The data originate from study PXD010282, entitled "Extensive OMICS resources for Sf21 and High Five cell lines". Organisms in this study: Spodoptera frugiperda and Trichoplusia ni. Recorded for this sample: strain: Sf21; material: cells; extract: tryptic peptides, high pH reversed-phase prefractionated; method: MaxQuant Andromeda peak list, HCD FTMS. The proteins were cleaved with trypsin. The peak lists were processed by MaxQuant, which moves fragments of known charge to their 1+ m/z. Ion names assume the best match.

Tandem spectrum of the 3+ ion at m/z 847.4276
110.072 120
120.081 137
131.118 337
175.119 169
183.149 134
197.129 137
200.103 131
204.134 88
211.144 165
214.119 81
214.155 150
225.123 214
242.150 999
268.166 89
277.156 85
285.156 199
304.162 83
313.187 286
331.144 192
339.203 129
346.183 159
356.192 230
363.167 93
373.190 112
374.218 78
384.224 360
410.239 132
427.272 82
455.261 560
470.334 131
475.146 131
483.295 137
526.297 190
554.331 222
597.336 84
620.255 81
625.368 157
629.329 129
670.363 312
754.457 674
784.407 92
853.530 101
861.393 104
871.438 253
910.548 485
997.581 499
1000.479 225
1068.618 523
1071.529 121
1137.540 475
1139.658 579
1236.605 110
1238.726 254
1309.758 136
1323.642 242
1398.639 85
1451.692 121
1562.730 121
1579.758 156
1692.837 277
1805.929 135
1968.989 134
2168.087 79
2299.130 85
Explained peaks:
b2: 242.150
y11: 1137.540
y7: 670.363
y16: 1692.837
y9: 871.438
y13: 1323.642
y10: 1000.479
b2-NH3: 225.123
internal NLG: 285.156
internal QMA: 331.144
y1: 175.119
y4: 346.183
y15: 1579.758
a2: 214.155
internal LLQQ: 483.295
y17: 1805.929
y18: 1968.989
y15-NH3: 1562.730
y14: 1451.692
immonium H: 110.072
b3: 373.190
y12: 1236.605
internal AQY: 363.167
y8: 784.407
y21: 2299.130
y20: 2168.087
Proposed sequence: IQMAQYLLQQSVHESNPNLGGGR (99%)
Modified residues: none
Molecular formula: C108H174N34O35S
Mass error: +0.3 ppm
Bonds covered: 16 of 22
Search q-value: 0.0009
Protein match: SFRICE_001523 (SFRICE_001523, A0A2H1VGH6)
Species: Spodoptera frugiperda